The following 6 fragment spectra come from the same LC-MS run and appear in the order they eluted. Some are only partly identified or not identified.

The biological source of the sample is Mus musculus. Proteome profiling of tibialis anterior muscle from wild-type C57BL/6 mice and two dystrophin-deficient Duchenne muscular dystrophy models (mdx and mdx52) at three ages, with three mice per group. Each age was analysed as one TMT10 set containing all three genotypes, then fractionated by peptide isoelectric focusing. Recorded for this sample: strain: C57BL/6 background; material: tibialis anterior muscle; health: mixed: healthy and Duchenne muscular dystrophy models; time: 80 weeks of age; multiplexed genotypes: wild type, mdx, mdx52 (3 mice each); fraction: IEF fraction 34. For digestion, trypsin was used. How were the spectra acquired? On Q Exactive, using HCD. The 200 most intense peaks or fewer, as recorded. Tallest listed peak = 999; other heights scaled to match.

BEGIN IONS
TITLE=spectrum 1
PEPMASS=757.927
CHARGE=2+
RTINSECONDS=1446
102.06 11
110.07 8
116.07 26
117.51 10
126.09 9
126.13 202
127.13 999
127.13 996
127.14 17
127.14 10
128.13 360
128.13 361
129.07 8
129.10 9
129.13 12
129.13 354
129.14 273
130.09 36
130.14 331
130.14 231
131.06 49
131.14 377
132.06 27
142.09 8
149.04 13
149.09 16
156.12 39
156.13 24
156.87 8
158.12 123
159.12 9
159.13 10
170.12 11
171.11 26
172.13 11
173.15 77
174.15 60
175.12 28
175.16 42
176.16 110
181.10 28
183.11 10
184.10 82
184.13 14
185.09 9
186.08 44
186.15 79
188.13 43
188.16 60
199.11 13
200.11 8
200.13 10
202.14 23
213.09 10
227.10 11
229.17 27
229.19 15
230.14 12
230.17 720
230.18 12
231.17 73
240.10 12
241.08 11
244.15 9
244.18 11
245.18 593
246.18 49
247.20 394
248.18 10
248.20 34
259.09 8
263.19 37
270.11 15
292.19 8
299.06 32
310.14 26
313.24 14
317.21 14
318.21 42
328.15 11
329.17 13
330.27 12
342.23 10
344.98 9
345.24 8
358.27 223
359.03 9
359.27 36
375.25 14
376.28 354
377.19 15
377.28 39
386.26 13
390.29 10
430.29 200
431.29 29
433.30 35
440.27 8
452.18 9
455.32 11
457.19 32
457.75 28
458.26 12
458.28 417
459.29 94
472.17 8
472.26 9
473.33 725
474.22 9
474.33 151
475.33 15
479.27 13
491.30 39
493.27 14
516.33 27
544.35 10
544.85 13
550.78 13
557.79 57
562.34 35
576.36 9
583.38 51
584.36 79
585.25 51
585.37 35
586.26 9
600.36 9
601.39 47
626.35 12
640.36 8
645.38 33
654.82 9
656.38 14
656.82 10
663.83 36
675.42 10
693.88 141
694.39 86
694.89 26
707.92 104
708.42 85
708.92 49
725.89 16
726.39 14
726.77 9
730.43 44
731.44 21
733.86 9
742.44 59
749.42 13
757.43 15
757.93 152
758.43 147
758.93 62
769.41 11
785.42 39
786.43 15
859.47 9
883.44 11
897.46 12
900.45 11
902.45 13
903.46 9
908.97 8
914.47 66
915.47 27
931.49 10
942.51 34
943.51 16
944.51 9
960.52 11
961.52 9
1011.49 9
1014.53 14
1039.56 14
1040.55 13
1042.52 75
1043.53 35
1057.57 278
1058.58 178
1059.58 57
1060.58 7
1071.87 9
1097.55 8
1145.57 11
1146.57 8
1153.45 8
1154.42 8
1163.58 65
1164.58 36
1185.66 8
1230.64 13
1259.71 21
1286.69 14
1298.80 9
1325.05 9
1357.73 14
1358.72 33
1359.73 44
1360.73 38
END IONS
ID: [TMT6plex]-K[Succinyl]PTEEQPK[TMT6plex]
Certainty: good, 90%
Molecular formula: C61[13C]8H113N13[15N]2O22
Intensity explained: 69%
Peak identities:
102.06,imm. E
126.13,reporter
127.13,reporter
127.13,reporter
127.14,reporter
127.14,reporter
128.13,reporter
128.13,reporter
129.13,reporter
129.13,reporter
129.14,reporter
130.14,reporter
130.14,reporter
131.14,reporter
230.17,whole tag
231.17,whole tag isotope
310.14,int. PTE-H2O
328.15,int. PTE
358.27,y1-H2O
359.27,y1-H2O isotope
376.28,y1
377.28,y1 isotope
430.29,a1
431.29,a1 isotope
455.32,y2-H2O
457.19,int. PTEE
458.28,b1
459.29,b1 isotope
473.33,y2
474.33,y2 isotope
475.33,y2 2nd isotope
583.38,y3-H2O
584.36,y3-NH3
585.25,int. PTEEQ
585.37,y3-NH3 isotope
586.26,int. PTEEQ isotope
601.39,y3
656.38,b3
730.43,y4
731.44,y4 isotope
749.42,precursor-NH3²⁺
757.43,a4
757.93,precursor²⁺
758.43,precursor²⁺ isotope
758.93,precursor²⁺ 2nd isotope
785.42,b4
786.43,b4 isotope
859.47,y5
914.47,b5
915.47,b5 isotope
942.51,y6-H2O
943.51,y6-H2O isotope
944.51,y6-H2O 2nd isotope
960.52,y6
961.52,y6 isotope
1014.53,a6
1039.56,y7-H2O
1042.52,b6
1043.53,b6 isotope
1057.57,y7
1058.58,y7 isotope
1059.58,y7 2nd isotope
1060.58,y7 3rd isotope

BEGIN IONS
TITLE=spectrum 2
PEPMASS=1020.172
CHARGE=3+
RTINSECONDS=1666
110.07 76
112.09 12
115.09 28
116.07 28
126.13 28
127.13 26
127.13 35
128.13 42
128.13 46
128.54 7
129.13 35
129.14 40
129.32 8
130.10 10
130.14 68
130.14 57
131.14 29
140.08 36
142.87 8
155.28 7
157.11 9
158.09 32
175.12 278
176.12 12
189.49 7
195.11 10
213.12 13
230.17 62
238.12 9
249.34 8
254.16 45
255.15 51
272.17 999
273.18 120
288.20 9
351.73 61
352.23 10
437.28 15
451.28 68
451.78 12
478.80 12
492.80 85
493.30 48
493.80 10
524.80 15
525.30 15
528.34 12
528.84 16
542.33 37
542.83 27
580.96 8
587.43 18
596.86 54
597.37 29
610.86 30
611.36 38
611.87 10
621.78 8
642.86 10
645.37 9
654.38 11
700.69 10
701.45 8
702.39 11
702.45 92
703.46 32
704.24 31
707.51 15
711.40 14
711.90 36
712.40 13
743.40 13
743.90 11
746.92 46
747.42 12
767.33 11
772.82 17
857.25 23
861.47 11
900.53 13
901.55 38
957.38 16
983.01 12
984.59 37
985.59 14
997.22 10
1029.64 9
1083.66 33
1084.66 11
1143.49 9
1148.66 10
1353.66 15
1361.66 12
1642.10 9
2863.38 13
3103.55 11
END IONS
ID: [TMT6plex]-K[TMT6plex]DAQM[Oxidation]VHSNALNEDTQDELGDPR selected as M+1
Certainty: good, 90%
Molecular formula: C120[13C]8H207N35[15N]2O47S
Intensity explained: 71%
Peak identities:
110.07,imm. H
112.09,imm. R-NH3
126.13,reporter
127.13,reporter
127.13,reporter
128.13,reporter
128.13,reporter
129.13,reporter
129.14,reporter
130.14,reporter
130.14,reporter
131.14,reporter
157.11,y1-H2O
158.09,y1-NH3
175.12,y1
176.12,y1 isotope
230.17,whole tag
254.16,y2-H2O
255.15,y2-NH3
272.17,y2
273.18,y2 isotope
351.73,b2²⁺
352.23,b2²⁺ isotope
451.28,b4²⁺
451.78,b4²⁺ isotope
524.80,b5²⁺
525.30,b5²⁺ isotope
587.43,b1
642.86,b7²⁺
702.45,b2
703.46,b2 isotope
743.40,b9²⁺
743.90,b9²⁺ isotope
901.55,b4
984.59,b5-CH4SO
985.59,b5-CH4SO isotope
1083.66,b6-CH4SO
1084.66,b6-CH4SO isotope

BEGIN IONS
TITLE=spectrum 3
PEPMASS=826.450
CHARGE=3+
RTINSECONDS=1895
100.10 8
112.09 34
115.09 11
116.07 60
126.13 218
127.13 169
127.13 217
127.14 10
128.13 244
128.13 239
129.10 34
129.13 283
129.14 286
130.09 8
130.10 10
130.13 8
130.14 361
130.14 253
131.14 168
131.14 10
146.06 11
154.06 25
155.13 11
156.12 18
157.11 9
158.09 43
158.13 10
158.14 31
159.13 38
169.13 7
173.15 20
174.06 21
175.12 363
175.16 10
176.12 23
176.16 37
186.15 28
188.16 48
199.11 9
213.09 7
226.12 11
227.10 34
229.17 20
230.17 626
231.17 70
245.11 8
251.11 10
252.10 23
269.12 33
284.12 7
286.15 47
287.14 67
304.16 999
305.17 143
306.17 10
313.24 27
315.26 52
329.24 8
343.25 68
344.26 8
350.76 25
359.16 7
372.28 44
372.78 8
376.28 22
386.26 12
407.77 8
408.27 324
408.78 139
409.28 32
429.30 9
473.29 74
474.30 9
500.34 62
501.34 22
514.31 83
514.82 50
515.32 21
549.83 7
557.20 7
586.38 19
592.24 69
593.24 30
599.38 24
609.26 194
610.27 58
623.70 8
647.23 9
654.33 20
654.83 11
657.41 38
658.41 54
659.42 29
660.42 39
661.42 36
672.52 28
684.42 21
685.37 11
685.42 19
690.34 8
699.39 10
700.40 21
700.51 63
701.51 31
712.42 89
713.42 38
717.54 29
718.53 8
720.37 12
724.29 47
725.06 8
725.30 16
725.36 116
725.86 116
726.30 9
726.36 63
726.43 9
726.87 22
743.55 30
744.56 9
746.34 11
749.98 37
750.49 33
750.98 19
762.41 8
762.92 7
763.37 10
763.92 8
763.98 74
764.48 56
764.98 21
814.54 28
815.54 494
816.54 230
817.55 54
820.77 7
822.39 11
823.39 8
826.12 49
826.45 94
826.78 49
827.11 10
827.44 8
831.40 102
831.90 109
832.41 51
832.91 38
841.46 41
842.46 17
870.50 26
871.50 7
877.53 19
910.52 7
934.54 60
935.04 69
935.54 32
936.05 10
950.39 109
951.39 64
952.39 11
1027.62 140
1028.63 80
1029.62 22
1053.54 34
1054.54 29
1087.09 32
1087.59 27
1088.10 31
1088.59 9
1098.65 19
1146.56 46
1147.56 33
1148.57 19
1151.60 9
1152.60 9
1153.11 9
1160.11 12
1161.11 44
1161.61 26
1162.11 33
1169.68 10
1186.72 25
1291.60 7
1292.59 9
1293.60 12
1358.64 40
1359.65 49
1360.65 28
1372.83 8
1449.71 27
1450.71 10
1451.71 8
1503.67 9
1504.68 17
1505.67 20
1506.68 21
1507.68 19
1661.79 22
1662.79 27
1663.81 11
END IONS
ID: not identified

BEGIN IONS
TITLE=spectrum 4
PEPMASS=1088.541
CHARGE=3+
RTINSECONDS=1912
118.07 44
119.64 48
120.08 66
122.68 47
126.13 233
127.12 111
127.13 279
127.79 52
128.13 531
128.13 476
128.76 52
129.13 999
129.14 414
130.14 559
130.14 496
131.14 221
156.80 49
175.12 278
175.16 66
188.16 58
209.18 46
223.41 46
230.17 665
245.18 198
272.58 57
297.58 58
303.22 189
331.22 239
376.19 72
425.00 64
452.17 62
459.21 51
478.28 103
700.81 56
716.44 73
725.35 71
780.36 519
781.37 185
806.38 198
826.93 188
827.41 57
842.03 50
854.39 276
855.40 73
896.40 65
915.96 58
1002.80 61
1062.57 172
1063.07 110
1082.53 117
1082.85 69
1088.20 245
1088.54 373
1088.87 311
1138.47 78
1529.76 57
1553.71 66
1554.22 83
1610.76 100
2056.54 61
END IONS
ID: [TMT6plex]-TFC[Carbamidomethyl]SEPEK[TMT6plex]VDK[TMT6plex]DNEDFQESNR selected as M+2
Certainty: good, 90%
Molecular formula: C130[13C]12H220N33[15N]3O49S
Intensity explained: 70%
Peak identities:
120.08,imm. F
126.13,reporter
127.12,reporter
127.13,reporter
128.13,reporter
128.13,reporter
129.13,reporter
129.14,reporter
130.14,reporter
130.14,reporter
131.14,reporter
175.12,y1
230.17,whole tag
303.22,a1
331.22,b1
376.19,y3
478.28,b2
725.35,b4
780.36,y6
781.37,y6 isotope
854.39,b5
855.40,b5 isotope
1062.57,b12²⁺
1063.07,b12²⁺ isotope
1138.47,y9
1610.76,y11

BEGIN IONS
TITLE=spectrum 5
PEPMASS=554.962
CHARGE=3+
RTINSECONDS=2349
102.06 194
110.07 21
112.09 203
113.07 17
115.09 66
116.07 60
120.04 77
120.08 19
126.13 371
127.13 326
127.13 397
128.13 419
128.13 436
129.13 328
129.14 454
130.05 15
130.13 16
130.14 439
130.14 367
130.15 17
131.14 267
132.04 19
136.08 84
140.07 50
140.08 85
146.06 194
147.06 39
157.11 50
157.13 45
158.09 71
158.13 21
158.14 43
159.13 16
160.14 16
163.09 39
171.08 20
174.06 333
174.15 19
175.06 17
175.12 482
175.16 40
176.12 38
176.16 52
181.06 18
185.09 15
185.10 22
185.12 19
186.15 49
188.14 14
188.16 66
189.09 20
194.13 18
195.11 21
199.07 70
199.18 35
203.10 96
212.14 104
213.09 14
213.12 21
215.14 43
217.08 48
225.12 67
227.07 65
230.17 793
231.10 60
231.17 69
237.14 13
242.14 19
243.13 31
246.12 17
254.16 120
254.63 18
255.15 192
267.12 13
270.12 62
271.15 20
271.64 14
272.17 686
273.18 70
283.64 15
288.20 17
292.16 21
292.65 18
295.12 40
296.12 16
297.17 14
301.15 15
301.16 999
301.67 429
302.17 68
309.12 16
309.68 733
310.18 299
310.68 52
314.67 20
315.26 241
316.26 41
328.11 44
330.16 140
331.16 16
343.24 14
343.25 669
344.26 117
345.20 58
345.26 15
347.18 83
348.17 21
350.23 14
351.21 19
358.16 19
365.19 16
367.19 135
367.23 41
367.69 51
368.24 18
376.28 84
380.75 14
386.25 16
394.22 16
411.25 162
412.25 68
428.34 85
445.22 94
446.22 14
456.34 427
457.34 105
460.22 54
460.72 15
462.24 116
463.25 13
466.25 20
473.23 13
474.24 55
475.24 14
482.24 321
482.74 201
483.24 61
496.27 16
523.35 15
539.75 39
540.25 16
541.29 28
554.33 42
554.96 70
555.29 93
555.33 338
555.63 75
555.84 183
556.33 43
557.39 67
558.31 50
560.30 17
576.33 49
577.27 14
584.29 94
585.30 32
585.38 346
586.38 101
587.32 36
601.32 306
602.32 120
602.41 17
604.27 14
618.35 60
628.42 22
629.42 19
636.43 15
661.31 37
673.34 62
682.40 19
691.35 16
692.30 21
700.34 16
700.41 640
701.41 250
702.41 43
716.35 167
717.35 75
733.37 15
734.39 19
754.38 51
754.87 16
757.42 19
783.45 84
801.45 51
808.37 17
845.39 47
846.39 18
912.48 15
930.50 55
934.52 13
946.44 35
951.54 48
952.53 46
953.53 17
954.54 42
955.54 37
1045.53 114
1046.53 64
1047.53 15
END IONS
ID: [TMT6plex]-LIEDTEDW[Trp->Kynurenin]RPR
Certainty: good, 90%
Molecular formula: C69[13C]4H116N19[15N]O24
Intensity explained: 77%
Peak identities:
102.06,imm. E
112.09,imm. R-NH3
126.13,reporter
127.13,reporter
127.13,reporter
128.13,reporter
128.13,reporter
129.13,reporter
129.14,reporter
130.13,reporter
130.14,reporter
130.14,reporter
130.15,reporter
131.14,reporter
157.11,y1-H2O
158.09,y1-NH3
175.12,y1
176.12,y1 isotope
189.09,int. DT-CO
199.07,int. DT-H2O
203.10,int. TE-CO
213.09,int. TE-H2O
215.14,int. IE-CO
217.08,int. DT
230.17,whole tag
231.10,int. TE
231.17,whole tag isotope
243.13,int. IE
254.16,y2-H2O
255.15,y2-NH3
272.17,y2
273.18,y2 isotope
301.16,y4-NH3²⁺
301.67,y4-NH3²⁺ isotope
302.17,y4-NH3²⁺ 2nd isotope
309.68,y4²⁺
310.18,y4²⁺ isotope
310.68,y4²⁺ 2nd isotope
315.26,a1
316.26,a1 isotope
343.25,b1
344.26,b1 isotope
345.26,b1 2nd isotope
347.18,int. W[Trp->Kynurenin]R
358.16,int. IED
367.19,y5²⁺
367.69,y5²⁺ isotope
411.25,y3-NH3
412.25,y3-NH3 isotope
428.34,a2
456.34,b2
457.34,b2 isotope
473.23,y7-H2O²⁺
482.24,y7²⁺
482.74,y7²⁺ isotope
483.24,y7²⁺ 2nd isotope
539.75,y8²⁺
540.25,y8²⁺ isotope
554.96,precursor³⁺
555.29,precursor³⁺ isotope
555.63,precursor³⁺ 2nd isotope
557.39,a3
585.38,b3
586.38,b3 isotope
601.32,y4-NH3
602.32,y4-NH3 isotope
604.27,y9²⁺
618.35,y4
682.40,b4-H2O
700.41,b4
701.41,b4 isotope
702.41,b4 2nd isotope
716.35,y5-NH3
717.35,y5-NH3 isotope
733.37,y5
783.45,b5-H2O
801.45,b5
845.39,y6-NH3
846.39,y6-NH3 isotope
912.48,b6-H2O
930.50,b6
946.44,y7-NH3
1045.53,b7
1046.53,b7 isotope
1047.53,b7 2nd isotope

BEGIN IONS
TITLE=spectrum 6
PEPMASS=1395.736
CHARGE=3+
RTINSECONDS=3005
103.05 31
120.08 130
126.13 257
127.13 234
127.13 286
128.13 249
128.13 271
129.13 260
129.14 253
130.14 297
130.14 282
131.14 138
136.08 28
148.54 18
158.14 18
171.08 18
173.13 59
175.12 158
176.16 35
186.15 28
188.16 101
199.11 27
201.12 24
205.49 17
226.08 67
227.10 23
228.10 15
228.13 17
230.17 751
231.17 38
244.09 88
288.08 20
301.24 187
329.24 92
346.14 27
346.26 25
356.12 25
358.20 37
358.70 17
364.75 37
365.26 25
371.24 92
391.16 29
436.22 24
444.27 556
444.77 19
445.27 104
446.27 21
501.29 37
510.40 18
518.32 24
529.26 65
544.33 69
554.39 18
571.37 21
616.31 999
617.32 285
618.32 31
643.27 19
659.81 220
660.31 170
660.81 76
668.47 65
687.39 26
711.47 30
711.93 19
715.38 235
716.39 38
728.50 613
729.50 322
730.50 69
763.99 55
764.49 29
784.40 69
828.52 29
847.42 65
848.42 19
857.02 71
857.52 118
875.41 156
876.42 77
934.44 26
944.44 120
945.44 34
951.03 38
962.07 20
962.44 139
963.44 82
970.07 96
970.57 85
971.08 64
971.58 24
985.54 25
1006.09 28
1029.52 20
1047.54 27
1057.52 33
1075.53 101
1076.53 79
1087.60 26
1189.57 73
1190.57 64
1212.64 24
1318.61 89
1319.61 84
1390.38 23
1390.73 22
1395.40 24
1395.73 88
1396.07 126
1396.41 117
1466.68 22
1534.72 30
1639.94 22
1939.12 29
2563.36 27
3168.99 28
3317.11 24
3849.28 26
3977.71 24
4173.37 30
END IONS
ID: [TMT6plex]-VDGDVC[Carbamidomethyl]SLNEFSITGSTYAPEGEVLK[TMT6plex]NDK[TMT6plex]PVR selected as M+1
Certainty: firm, 99%
Molecular formula: C174[13C]12H298N43[15N]3O60S
Intensity explained: 85%
Peak identities:
120.08,imm. F
126.13,reporter
127.13,reporter
127.13,reporter
128.13,reporter
128.13,reporter
129.13,reporter
129.14,reporter
130.14,reporter
130.14,reporter
131.14,reporter
136.08,imm. Y
173.13,int. SL-CO
175.12,y1
199.11,int. PE-CO
201.12,int. SL
226.08,int. NE-H2O
227.10,int. PE
228.13,int. LN
230.17,whole tag
231.17,whole tag isotope
244.09,int. NE
288.08,int. DGD
301.24,a1
329.24,b1
364.75,y4²⁺
365.26,y4²⁺ isotope
371.24,y3
391.16,int. NEF
444.27,b2
445.27,b2 isotope
446.27,b2 2nd isotope
501.29,b3
554.39,int. K[TMT6plex]PV
616.31,b4
617.32,b4 isotope
618.32,b4 2nd isotope
687.39,a5
711.47,y4-NH3
715.38,b5
716.39,b5 isotope
728.50,y4
729.50,y4 isotope
730.50,y4 2nd isotope
763.99,y9²⁺
764.49,y9²⁺ isotope
828.52,y10²⁺
847.42,a6
848.42,a6 isotope
857.02,y11²⁺
857.52,y11²⁺ isotope
875.41,b6
876.42,b6 isotope
934.44,a7
944.44,b7-H2O
945.44,b7-H2O isotope
962.44,b7
963.44,b7 isotope
970.07,y13²⁺
970.57,y13²⁺ isotope
971.08,y13²⁺ 2nd isotope
971.58,y13²⁺ 3rd isotope
1057.52,b8-H2O
1075.53,b8
1076.53,b8 isotope
1189.57,b9
1190.57,b9 isotope
1318.61,b10
1319.61,b10 isotope
1395.40,precursor³⁺
1395.73,precursor³⁺ isotope
1396.07,precursor³⁺ 2nd isotope
1396.41,precursor³⁺ 3rd isotope